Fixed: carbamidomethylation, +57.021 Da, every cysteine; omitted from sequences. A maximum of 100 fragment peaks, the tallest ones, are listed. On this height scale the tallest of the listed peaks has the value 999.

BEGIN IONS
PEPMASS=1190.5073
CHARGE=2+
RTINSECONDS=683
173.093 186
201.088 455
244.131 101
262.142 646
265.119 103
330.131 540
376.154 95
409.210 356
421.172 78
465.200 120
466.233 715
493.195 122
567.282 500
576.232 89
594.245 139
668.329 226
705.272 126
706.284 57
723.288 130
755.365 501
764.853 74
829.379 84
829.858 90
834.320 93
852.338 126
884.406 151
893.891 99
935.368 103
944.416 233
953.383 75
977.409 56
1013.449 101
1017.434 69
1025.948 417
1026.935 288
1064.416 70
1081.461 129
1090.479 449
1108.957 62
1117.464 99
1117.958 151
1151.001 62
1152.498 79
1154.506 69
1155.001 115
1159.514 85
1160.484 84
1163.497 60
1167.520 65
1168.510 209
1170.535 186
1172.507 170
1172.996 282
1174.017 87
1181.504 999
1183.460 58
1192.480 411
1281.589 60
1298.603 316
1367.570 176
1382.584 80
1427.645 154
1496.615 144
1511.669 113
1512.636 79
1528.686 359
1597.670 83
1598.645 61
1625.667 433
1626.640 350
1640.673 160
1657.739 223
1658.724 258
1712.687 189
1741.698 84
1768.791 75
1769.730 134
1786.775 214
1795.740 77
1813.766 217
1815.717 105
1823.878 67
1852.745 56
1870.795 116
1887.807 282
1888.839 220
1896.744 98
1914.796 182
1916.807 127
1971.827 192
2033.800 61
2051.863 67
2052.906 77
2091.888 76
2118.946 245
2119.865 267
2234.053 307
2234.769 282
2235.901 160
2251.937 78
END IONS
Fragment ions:
1181.504,precursor-H2O^2
466.233,y4
262.142,y2
330.131,b3
755.365,y7
567.282,y5
201.088,b2
1090.479,y18^2
1625.667,b13
1025.948,y17^2
1528.686,y13
409.210,y3
1298.603,y11
1887.807,y16
944.416,y16^2
668.329,y6
1657.739,y14
1786.775,y15
1971.827,b17
1712.687,b14
173.093,a2
1914.796,b16
1367.570,b11
1427.645,y12
1117.958,b19^2 isotope
884.406,y8
1496.615,b12
594.245,b5
1769.730,y15-NH3
723.288,b6
1081.461,y18-H2O^2
705.272,b6-H2O
852.338,b7
493.195,b4
465.200,a4
1870.795,y16-NH3
1155.001,y19^2
1511.669,y13-NH3
935.368,b8-H2O
265.119,internal YT
1013.449,y9
244.131,y2-H2O
1117.464,b19^2
893.891,y15^2
834.320,b7-H2O
576.232,b5-H2O
829.379,y14^2
1597.670,a13
421.172,internal TGFD
1795.740,b15-H2O
1768.791,y15-H2O
953.383,b8
764.853,y13^2
1064.416,b9-H2O
1017.434,y17-NH3^2
1108.957,b19-NH3^2
1281.589,y11-NH3
977.409,b17-H2O^2
Best candidate: AEEYTEETEEREESTTGFDK
Assignment confidence: 99%
Modified residues: none | Molecular formula: C98H146N24O45 | Mass error: +5.3 ppm | Intensity explained: 67% | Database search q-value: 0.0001 | Neutral mass: 2379.000 Da | Stretches of unproven order: E10-R11

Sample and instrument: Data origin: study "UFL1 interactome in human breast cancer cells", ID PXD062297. Derived from Homo sapiens. Recorded for this sample: strain: MDA-MB-231; material: cells; genotype: stable expression of Flag-UFL1; treatment: MG132; anti-Flag pull-down of Flag-UFL1; time: 6 h MG132; extract: anti-Flag immunoprecipitate, in-gel tryptic digest. Proteolytic enzyme: trypsin. Measured on Q Exactive (HCD).